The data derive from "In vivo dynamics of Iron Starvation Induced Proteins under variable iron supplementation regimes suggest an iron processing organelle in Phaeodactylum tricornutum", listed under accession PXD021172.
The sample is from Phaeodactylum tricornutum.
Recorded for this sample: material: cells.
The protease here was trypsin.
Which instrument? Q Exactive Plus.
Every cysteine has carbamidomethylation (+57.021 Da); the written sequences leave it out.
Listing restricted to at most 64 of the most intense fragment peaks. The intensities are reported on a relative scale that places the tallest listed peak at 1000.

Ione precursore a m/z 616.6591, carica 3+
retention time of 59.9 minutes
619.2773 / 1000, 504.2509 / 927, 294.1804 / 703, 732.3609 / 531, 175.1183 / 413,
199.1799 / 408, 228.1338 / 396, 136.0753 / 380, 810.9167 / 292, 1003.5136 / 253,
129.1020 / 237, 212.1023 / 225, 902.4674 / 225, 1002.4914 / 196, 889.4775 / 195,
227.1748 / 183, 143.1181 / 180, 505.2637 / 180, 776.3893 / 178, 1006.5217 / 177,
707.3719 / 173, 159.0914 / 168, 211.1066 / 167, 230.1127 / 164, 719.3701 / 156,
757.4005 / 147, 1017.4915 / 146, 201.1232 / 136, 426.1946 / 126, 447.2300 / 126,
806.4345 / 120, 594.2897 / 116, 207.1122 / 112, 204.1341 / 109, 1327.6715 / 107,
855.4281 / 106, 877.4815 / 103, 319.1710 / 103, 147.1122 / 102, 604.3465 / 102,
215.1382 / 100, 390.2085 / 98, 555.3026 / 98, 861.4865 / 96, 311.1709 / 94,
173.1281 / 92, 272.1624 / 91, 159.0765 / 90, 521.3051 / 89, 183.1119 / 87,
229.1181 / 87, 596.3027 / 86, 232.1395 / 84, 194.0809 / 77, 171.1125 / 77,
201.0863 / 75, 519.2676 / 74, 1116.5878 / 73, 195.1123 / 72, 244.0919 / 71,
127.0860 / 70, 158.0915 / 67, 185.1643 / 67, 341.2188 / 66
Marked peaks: 143.1181 = internal GL-CO, 158.0915 = y(1)-NH3, 159.0765 = internal AS, 171.1125 = internal GL, 175.1183 = y(1), 195.1123 = internal PP, 199.1799 = internal LL-CO, 201.1232 = internal LD-CO, 211.1066 = b(2)-NH3, 212.1023 = internal PN, 227.1748 = internal LL, 228.1338 = b(2), 229.1181 = internal LD, 232.1395 = y(2), 294.1804 = internal PPV, 311.1709 = internal VPN, 319.1710 = y(3), 390.2085 = y(4), 426.1946 = internal PNVD, 447.2300 = y(5), 504.2509 = y(6), 521.3051 = b(5), 596.3027 = internal PNVDGL, 604.3465 = internal PPVPNV, 619.2773 = y(7), 732.3609 = y(8), 810.9167 = y(17)²⁺, 902.4674 = y(10), 1003.5136 = b(10), 1017.4915 = y(11)
Sequences that fit: {"VQPPVPNVDGLLDGGASGR": "99%"}
PTMs: none
Calculated mass: 1846.9537 Da
Mass error: +0.9 ppm
Protein: Coatomer subunit alpha (PHATRDRAFT_21929, B7G4Z7)
Residues whose order the peaks leave open: V1-Q2, P3-V5, P6-V8